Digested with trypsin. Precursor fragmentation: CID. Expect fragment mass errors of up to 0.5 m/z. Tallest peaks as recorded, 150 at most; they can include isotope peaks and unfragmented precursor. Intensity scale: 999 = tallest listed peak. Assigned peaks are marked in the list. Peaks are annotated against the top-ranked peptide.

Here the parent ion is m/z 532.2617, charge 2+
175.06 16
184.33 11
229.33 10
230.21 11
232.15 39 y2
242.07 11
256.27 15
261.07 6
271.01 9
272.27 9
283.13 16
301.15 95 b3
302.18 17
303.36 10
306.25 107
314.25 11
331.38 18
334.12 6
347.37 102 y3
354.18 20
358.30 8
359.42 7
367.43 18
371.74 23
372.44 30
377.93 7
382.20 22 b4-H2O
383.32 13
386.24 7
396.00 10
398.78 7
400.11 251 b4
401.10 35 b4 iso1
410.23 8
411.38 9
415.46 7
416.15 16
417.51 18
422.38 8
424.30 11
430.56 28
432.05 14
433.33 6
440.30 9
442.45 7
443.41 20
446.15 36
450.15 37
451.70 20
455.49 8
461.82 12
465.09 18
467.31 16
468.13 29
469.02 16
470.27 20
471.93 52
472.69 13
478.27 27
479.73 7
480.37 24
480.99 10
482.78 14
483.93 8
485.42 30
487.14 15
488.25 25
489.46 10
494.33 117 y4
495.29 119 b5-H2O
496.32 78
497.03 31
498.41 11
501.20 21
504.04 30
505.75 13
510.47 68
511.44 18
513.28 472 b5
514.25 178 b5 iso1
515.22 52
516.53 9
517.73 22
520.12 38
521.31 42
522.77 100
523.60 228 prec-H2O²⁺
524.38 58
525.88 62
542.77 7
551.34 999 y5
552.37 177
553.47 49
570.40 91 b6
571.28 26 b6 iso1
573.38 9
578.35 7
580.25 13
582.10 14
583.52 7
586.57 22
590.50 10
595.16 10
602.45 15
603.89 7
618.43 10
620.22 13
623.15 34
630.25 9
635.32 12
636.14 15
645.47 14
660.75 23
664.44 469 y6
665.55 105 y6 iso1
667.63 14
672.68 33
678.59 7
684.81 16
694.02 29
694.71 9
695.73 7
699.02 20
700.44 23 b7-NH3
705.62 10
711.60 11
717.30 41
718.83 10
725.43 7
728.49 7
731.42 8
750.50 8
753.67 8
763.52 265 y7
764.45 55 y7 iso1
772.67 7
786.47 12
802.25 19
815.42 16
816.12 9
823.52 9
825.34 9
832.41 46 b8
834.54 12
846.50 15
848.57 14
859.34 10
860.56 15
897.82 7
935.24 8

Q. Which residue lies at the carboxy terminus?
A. Residue: arginine (R).

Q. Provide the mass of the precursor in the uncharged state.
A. 1062.509 Da, calculated as (m/z − 1.00728) × 2.

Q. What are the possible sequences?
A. DGQVLGFDGR
Estimated confidence: 99%

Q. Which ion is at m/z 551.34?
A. That's y5 at m/z 551.34, in other words the last 5 residues (GFDGR), charge 1+.

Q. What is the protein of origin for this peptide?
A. Xaa-Pro aminopeptidase (SAMN02745229_03737, A0A1M6EIM7, Butyrivibrio fibrisolvens), residues 122 to 131.

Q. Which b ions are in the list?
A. b3, b4, b5, b6 and b8.